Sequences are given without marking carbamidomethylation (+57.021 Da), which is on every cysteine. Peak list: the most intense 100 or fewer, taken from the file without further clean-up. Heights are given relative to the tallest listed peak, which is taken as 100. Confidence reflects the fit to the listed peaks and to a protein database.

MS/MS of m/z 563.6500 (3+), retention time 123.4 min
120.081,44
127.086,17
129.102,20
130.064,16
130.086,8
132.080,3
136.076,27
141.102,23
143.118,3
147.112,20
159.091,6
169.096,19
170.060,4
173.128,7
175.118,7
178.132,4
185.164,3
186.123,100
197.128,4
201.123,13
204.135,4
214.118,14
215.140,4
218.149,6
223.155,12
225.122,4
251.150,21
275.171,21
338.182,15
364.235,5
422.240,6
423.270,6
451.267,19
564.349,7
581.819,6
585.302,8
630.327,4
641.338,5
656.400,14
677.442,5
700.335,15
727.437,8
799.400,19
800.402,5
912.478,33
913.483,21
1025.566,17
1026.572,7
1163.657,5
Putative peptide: NVLSLHILVDYFGAK (prob. 0.99)
Modifications: none; Theoretical neutral mass: 1687.9297 Da; Error: -0.9 ppm; Measured neutral mass: 1687.928 Da; Order taken from the database: N1-V2, L3-L5
What each peak is: 120.081 (immonium F) | 129.102 (y1-H2O+) | 130.086 (y1-NH3+) | 136.076 (immonium Y) | 147.112 (y1+) | 186.123 (a2+) | 201.123 (y2-NH3+) | 214.118 (b2+) | 218.149 (y2+) | 223.155 (int. LH-CO) | 251.150 (int. LH) | 275.171 (y3+) | 338.182 (int. SLH) | 364.235 (int. LHI) | 422.240 (y4+) | 451.267 (int. LSLH) | 581.819 (y10++) | 585.302 (y5+) | 700.335 (y6+) | 799.400 (y7+) | 800.402 (y7+ 13C) | 912.478 (y8+) | 913.483 (y8+ 13C) | 1025.566 (y9+) | 1026.572 (y9+ 13C)

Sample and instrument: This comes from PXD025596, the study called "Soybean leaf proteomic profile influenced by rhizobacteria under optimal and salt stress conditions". The material is from Glycine max. Soybean seeds were inoculated with the rhizobacteria Rhizobium sp. SL42, Hydrogenophaga sp. SL48, or both, with or without Bradyrhizobium japonicum, and grown under optimal or 150 mM NaCl conditions. Leaf proteomes were compared between inoculated and control plants to study growth promotion and salt stress responses. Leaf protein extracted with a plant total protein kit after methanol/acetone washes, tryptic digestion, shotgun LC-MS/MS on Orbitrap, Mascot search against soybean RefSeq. Sample details: material: leaf; setting: growth chamber, vermiculite; time: 28 days after planting. Digestion of the proteins employed trypsin. Instrument: Q Exactive HF.